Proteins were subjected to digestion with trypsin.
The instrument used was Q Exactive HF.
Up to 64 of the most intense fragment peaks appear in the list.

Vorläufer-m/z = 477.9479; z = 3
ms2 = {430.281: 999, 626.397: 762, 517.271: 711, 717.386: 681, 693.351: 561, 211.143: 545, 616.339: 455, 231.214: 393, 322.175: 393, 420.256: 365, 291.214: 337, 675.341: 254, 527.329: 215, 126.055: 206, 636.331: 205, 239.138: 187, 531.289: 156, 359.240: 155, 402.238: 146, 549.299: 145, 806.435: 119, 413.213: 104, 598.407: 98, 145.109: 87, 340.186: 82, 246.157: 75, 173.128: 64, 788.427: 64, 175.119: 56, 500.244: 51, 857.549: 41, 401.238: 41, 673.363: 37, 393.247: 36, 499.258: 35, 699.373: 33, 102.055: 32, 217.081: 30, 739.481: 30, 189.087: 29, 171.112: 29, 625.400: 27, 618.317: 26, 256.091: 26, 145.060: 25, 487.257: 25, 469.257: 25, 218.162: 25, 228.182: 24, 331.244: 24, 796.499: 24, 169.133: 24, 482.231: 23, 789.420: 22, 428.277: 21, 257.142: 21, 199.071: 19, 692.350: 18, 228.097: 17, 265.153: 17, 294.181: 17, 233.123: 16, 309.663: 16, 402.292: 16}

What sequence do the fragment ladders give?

In neutral form, the 3+ precursor at m/z 477.9479 has a mass of 1430.822 Da.

y-ion series, C-terminus onward, starting at 19.018 (water plus a proton):
y1 291.214: +272.196 = K(+144.10)
y2 420.256: +129.042 = E
y3 549.299: +129.043 = E
y4 636.331: +87.032 = S
y5 693.351: +57.020 = G
y6 806.435: +113.084 = L/I
Going from the last y ion to the whole peptide (MH+): 625.39 = residues not identified by this step

The b series is read from the N-terminus and starts from a proton (1.007):
b1 246.157: +245.150 = T with the terminal +144.10
b2 359.240: +113.083 = L/I
b3 430.281: +71.041 = A
b4 527.329: +97.048 = P
b5 626.397: +99.068 = V
b6 739.481: +113.084 = L/I
b7 796.499: +57.018 = G

[+144.1021]-TLAPVLGSEEK[+144.1021], calculated mass 1430.822 Da, is the peptide that was matched. The steps do not tell L from I, so the letters chosen there are not shown by the ladders.

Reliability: 0.99
Assignments: 102.055 = immonium E | 145.060 = int(GS) | 145.109 = intact tag | 171.112 = int(LG) | 189.087 = int(SE-CO) | 199.071 = int(SE-H2O) | 217.081 = int(SE) | 218.162 = a1 | 246.157 = b1 | 291.214 = y1 | 309.663 = y4-H2O^2+ | 331.244 = a2 | 359.240 = b2 | 420.256 = y2 | 430.281 = b3 | 527.329 = b4 | 531.289 = y3-H2O | 549.299 = y3 | 618.317 = y4-H2O | 626.397 = b5 | 636.331 = y4 | 675.341 = y5-H2O | 693.351 = y5 | 739.481 = b6 | 788.427 = y6-H2O | 796.499 = b7 | 806.435 = y6